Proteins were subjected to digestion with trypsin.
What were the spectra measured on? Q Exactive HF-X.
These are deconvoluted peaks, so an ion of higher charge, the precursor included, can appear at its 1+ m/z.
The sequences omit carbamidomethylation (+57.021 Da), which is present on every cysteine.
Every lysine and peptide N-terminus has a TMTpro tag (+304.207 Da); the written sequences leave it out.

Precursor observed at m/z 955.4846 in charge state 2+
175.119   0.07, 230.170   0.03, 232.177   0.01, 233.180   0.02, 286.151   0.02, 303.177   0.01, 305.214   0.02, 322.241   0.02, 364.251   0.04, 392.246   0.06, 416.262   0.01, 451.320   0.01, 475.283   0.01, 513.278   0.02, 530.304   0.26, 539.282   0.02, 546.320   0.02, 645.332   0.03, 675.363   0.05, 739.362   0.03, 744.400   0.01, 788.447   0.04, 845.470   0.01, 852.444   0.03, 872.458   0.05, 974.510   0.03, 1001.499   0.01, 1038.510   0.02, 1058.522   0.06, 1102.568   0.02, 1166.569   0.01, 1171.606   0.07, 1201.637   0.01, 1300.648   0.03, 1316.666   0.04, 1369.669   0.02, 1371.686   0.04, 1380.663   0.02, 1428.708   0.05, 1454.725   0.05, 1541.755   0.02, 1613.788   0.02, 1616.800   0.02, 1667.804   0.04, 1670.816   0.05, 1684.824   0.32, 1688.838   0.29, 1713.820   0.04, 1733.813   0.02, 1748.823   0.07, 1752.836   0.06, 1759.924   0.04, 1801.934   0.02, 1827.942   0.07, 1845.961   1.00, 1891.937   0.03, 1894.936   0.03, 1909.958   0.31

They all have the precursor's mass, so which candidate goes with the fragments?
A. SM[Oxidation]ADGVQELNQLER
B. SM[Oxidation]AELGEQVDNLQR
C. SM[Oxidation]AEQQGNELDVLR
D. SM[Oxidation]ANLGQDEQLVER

Candidate B, SM[Oxidation]AELGEQVDNLQR.

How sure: 0.99
Peaks accounted for:
y1	175.119
y2-NH3	286.151
y2	303.177
intact tag	305.214
a1	364.251
b1	392.246
y3	416.262
b2-CH4SO	475.283
y4-NH3	513.278
y4	530.304
b2	539.282
b3-CH4SO	546.320
y5	645.332
b4-CH4SO	675.363
b4	739.362
y6	744.400
b5-CH4SO	788.447
b6-CH4SO	845.470
b5	852.444
y7	872.458
b7-CH4SO	974.510
y8	1001.499
b7	1038.510
y9	1058.522
b8-CH4SO	1102.568
b8	1166.569
y10	1171.606
b9-CH4SO	1201.637
y11	1300.648
b10-CH4SO	1316.666
y12	1371.686
b10	1380.663
y13-CH4SO	1454.725
parent	1909.958